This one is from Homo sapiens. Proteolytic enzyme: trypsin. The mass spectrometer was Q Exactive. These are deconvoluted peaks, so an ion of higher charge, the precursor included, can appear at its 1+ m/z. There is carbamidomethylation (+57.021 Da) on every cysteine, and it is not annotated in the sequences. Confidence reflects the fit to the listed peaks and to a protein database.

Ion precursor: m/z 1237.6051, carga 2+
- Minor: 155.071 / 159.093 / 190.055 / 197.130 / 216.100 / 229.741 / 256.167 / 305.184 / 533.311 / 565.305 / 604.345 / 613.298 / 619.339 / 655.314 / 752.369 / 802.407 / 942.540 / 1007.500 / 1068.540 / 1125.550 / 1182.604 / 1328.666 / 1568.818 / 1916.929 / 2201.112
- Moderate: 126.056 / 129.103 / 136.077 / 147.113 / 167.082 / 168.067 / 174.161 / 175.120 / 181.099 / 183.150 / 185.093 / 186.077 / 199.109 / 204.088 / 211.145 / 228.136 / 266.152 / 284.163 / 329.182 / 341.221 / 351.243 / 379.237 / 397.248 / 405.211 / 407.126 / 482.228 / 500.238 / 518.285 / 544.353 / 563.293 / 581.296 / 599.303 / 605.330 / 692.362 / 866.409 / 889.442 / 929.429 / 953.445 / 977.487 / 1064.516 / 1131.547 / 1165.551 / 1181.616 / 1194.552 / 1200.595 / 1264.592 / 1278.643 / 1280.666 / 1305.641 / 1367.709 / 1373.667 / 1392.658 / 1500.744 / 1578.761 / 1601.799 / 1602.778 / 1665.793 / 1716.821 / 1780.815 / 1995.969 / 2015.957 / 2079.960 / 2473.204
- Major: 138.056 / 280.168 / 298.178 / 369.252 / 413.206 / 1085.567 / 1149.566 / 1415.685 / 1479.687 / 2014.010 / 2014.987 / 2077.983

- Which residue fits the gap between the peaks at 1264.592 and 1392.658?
  A difference of 128.066 is observed; it matches glutamine (Q), residue mass 128.059.

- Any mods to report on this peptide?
  Yes, the peptide carries oxidation on M18.

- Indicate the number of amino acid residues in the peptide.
  Residues: 23.

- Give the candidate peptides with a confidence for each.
  LPSVPTVDSVSQDPVSNM[+15.9949]SITER
How sure: 0.99

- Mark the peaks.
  [(175.120, "y1"), (405.211, "y3"), (605.330, "y5"), (752.369, "y6"), (866.409, "y7"), (953.445, "y8"), (1149.566, "y10"), (1264.592, "y11"), (1392.658, "y12"), (1479.687, "y13"), (1578.761, "y14"), (1665.793, "y15"), (1780.815, "y16"), (2077.983, "y19"), (211.145, "b2"), (298.178, "b3"), (397.248, "b4"), (802.407, "y7-CH4SO"), (889.442, "y8-CH4SO"), (1085.567, "y10-CH4SO"), (1131.547, "y10-H2O"), (1200.595, "y11-CH4SO"), (1415.685, "y13-CH4SO"), (1601.799, "y15-CH4SO"), (1716.821, "y16-CH4SO"), (1916.929, "y18-CH4SO"), (280.168, "b3-H2O"), (379.237, "b4-H2O"), (183.150, "a2"), (369.252, "a4"), (266.152, "internal-PSV-H2O"), (284.163, "internal-PSV"), (413.206, "internal-PTVD"), (500.238, "internal-PTVDS")]

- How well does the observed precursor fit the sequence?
  The calculated m/z is 1237.6076, so the error is -2.0 ppm.

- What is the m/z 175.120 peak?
  The signal at m/z 175.120 corresponds to y1, namely the last residue (R), charge 1+.

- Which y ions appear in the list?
  y1, y3, y5, y6, y7, y8, y10, y11, y12, y13, y14, y15, y16 and y19.

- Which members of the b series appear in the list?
  b2, b3 and b4.